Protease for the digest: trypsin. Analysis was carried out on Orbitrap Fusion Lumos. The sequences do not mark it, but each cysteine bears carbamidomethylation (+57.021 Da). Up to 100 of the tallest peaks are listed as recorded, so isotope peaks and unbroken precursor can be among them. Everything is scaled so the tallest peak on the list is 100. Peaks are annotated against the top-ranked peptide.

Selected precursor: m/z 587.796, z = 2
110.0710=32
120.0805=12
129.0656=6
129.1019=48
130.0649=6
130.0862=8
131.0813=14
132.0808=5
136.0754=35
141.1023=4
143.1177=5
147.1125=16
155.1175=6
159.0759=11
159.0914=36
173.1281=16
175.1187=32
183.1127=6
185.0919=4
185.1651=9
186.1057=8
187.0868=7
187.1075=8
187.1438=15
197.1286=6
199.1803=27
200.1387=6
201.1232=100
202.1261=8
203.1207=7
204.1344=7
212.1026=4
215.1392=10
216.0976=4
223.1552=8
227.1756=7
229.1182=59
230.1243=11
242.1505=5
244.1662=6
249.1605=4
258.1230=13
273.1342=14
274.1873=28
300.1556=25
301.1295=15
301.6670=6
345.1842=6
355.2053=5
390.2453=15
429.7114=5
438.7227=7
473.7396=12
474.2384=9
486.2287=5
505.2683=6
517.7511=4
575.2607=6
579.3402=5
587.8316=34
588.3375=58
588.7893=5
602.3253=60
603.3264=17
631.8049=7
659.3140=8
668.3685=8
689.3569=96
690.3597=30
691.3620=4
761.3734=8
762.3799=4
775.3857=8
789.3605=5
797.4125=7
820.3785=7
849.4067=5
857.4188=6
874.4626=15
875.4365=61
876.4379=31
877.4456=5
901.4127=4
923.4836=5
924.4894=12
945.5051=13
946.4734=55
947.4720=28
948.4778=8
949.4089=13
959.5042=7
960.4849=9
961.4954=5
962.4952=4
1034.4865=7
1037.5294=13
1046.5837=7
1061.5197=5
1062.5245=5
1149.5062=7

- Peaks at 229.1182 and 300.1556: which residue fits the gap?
  Gap of 71.0374 observed, consistent with residue mass 71.0371 for alanine (A).

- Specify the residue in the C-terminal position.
  Arginine [R].

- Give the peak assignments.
  175.1187 (y1 +R), 390.2453 (y3 +SK), 505.2683 (y4 +D), 602.3253 (y5 +P), 301.6670 (y5^2), 689.3569 (y6 +S), 345.1842 (y6^2), 875.4365 (y7 +W), 946.4734 (y8 +A), 473.7396 (y8^2), 229.1182 (b2 +DI), 300.1556 (b3 +A), 857.4188 (y7-H2O), 429.7114 (y7-NH3^2), 201.1232 (a2), 185.0919 (SP internal), 258.1230 (AW internal), 159.0914 (Imm-W), 202.1261 (a2+i), 230.1243 (b2+i), 474.2384 (y8^2+i), 603.3264 (y5+i), 690.3597 (y6+i), 691.3620 (y6+2i), 876.4379 (y7+i), 877.4456 (y7+2i), 947.4720 (y8+i), 948.4778 (y8+2i)

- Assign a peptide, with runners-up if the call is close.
  DIAWSPDSKR (99%)

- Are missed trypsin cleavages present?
  1 skipped, after K9.

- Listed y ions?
  y1, y3, y4, y5, y6, y7 and y8.

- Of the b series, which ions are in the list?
  b2 and b3.

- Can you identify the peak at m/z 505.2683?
  It is y4 at m/z 505.2683: the last 4 residues (DSKR), charge 1+.